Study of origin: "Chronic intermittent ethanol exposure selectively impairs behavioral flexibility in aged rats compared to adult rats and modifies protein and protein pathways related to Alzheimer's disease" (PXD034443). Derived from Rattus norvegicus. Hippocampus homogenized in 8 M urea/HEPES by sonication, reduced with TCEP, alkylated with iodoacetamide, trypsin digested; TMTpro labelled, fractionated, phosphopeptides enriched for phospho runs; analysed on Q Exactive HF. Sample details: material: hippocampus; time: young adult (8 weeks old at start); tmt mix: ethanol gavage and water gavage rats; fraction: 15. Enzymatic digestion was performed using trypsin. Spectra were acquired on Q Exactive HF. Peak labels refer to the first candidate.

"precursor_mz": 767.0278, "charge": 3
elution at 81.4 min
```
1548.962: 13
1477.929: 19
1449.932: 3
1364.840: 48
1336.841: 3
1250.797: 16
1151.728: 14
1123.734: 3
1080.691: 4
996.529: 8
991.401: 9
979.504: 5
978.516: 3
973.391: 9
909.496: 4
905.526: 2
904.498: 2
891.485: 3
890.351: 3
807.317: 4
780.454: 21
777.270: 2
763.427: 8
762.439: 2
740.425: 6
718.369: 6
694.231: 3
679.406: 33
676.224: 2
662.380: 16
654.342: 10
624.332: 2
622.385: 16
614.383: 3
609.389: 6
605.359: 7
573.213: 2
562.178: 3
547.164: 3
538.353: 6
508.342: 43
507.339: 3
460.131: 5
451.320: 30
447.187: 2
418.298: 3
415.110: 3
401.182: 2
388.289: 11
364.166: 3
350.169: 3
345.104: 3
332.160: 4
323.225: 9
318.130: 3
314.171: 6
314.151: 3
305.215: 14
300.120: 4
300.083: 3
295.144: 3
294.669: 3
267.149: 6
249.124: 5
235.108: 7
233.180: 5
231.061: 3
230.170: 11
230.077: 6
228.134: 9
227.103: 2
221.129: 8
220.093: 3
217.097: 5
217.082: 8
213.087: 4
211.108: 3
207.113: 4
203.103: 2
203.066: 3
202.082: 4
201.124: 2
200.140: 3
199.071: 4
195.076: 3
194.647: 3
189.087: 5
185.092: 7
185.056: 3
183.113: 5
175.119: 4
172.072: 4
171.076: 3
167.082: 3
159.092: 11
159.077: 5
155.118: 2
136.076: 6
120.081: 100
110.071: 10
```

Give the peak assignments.
immonium F at 120.081 | int(TG) at 159.077 | int(GN) at 172.072 | int(DS-H2O) at 185.056 | int(TT-H2O) at 185.092 | int(SE-CO) at 189.087 | int(SE-H2O) at 199.071 | a2 at 200.140 | int(ND-CO) at 202.082 | int(DS) at 203.066 | int(TT) at 203.103 | int(SF-CO) at 207.113 | b2-NH3 at 211.108 | int(SE) at 217.082 | int(SF-H2O) at 217.097 | int(FT-CO) at 221.129 | b2 at 228.134 | int(ND) at 230.077 | int(DD) at 231.061 | int(SF) at 235.108 | int(FT) at 249.124 | int(FF-CO) at 267.149 | int(FF) at 295.144 | int(SET-H2O) at 300.120 | intact tag at 305.215 | int(SET) at 318.130 | int(FTT-H2O) at 332.160 | int(NDD) at 345.104 | int(FTT) at 350.169 | y1 at 451.320 | int(NDDD) at 460.131 | y2 at 508.342 | b5 at 573.213 | y3-NH3 at 605.359 | y3 at 622.385 | y4-NH3 at 662.380 | y4 at 679.406 | y5-H2O at 762.439 | y5-NH3 at 763.427 | y5 at 780.454 | b7 at 807.317 | b8-H2O at 890.351 | y6-H2O at 891.485 | y6 at 909.496 | y7-H2O at 978.516 | y7-NH3 at 979.504 | b9-H2O at 991.401 | y7 at 996.529

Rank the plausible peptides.
INDDDSFTTFFSETGNGK(tmtpro) 0.99

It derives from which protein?
Tubulin alpha-8 chain (Tuba8, Q6AY56), residues 43 to 60; it is shared, with other genes numbering 2.